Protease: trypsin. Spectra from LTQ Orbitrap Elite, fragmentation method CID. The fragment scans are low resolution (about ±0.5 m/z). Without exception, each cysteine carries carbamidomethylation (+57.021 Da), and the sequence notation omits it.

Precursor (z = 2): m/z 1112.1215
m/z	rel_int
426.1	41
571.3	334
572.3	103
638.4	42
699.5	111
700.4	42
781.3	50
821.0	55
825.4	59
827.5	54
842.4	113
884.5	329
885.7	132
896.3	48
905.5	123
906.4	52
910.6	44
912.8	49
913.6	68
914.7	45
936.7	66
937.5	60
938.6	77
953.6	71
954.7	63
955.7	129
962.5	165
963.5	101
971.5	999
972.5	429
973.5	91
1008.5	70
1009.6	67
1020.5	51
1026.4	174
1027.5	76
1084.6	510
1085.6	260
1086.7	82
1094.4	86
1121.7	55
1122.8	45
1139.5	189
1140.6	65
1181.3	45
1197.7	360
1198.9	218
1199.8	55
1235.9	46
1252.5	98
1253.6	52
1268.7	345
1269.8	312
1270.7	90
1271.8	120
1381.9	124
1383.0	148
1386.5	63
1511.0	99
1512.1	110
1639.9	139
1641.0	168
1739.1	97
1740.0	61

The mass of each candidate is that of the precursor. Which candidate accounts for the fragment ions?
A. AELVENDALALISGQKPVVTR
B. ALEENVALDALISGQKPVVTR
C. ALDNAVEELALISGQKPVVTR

It's C: ALDNAVEELALISGQKPVVTR.

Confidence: 0.99
Peak annotations:
571.3,y5
572.3,y5+i
699.5,y6
700.4,y6+i
821.0,y15²⁺
825.4,b8-NH3
827.5,y7
842.4,b8
884.5,y8
905.5,y17²⁺
962.5,y18²⁺
971.5,y9
972.5,y9+i
1008.5,b10-H2O
1026.4,b10
1027.5,b10+i
1084.6,y10
1085.6,y10+i
1139.5,b11
1140.6,b11+i
1197.7,y11
1198.9,y11+i
1252.5,b12
1253.6,b12+i
1268.7,y12
1269.8,y12+i
1381.9,y13
1511.0,y14
1512.1,y14+i
1639.9,y15
1641.0,y15+i
1739.1,y16
1740.0,y16+i